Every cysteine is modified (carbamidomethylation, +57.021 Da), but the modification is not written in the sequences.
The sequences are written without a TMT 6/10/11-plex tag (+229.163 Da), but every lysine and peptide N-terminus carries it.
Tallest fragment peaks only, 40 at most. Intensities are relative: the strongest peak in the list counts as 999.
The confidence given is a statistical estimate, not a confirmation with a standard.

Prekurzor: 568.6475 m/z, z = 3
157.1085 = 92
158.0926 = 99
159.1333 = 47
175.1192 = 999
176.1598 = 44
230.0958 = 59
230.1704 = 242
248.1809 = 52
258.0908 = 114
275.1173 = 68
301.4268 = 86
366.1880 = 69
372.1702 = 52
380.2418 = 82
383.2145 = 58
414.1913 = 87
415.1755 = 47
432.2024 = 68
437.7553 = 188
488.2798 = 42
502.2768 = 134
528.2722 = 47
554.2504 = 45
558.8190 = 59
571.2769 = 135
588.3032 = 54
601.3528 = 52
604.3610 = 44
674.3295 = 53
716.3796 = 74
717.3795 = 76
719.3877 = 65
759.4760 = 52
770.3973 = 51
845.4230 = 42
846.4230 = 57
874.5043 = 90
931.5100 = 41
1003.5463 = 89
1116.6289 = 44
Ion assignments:
- y1+ +R, 175.1192
- y4+ +PCR, 588.3032
- b3+ +GKD, 759.4760
- b3++, 380.2418
- b4+ +D, 874.5043
- b4++, 437.7553
- b5+ +E, 1003.5463
- b5++, 502.2768
- b6+ +I, 1116.6289
- b6++, 558.8190
- y1-H2O+, 157.1085
- y1-NH3+, 158.0926
- y4-NH3+, 571.2769
- int(PC-CO), 230.0958
- int(PC), 258.0908
- int(PCR), 414.1913
- intact tag, 230.1704
Candidate peptides:
1. GKDDEIPCRR | very strong
Formula: C65[13C]8H124N20[15N]2O22S | Monoisotopic mass: 1702.9190 Da | Precursor mass error: +1.0 ppm | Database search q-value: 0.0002 | Protein match: Disks large-associated protein 1 (Dlgap1, Q9D415) | Location: 338-347 | Protein's organism: Mus musculus | Precursor neutral mass: 1702.921 Da

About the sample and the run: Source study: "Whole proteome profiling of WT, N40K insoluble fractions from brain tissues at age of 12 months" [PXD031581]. organism=Mus musculus. Conditions of this sample: run type: fraction series; material: hippocampus; time: 12 months of age; extract: RIPA-insoluble fraction (8 M urea, 2% SDS); tmt mix: wild type and N40K transgenic; fraction: 33. The proteins were cleaved with trypsin. Instrument: Q Exactive HF, HCD.